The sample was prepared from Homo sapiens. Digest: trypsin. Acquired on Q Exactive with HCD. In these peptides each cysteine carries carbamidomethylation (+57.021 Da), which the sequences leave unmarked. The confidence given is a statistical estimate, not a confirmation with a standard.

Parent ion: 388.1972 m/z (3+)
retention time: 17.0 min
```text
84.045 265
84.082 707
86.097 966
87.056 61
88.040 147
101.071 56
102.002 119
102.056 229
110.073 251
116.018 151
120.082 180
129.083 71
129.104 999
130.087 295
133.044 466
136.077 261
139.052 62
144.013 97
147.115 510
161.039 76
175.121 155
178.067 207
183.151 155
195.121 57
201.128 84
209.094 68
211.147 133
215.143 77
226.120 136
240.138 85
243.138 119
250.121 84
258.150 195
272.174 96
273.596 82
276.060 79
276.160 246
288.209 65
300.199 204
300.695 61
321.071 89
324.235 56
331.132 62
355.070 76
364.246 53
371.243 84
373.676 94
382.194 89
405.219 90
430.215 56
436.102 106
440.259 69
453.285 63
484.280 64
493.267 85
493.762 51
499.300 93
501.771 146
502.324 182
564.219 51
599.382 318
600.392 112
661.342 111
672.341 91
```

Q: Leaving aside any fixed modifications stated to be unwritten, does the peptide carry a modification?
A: No, none.

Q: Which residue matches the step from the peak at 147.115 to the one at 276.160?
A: The gap equals 129.045 and corresponds to glutamate (E), which has a residue mass of 129.043.

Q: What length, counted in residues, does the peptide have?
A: 9 residues long.

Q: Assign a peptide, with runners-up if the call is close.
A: CCDKPLLEK (confidence 0.99)

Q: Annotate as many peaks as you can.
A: 84.045: immonium E-H2O | 84.082: immonium K-NH3 | 86.097: immonium L/I | 88.040: immonium D | 102.056: immonium E | 129.104: y1-H2O | 130.087: y1-NH3 | 133.044: a1 | 147.115: y1 | 195.121: y3++ | 258.150: y2-H2O | 273.596: b4-H2O++ | 276.160: y2 | 300.199: y5++ | 321.071: b2 | 331.132: b5++ | 364.246: y6++ | 382.194: p-H2O+++ | 436.102: b3 | 493.267: y8-NH3++ | 501.771: y8++ | 502.324: y4 | 599.382: y5

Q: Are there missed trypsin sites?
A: No site was missed.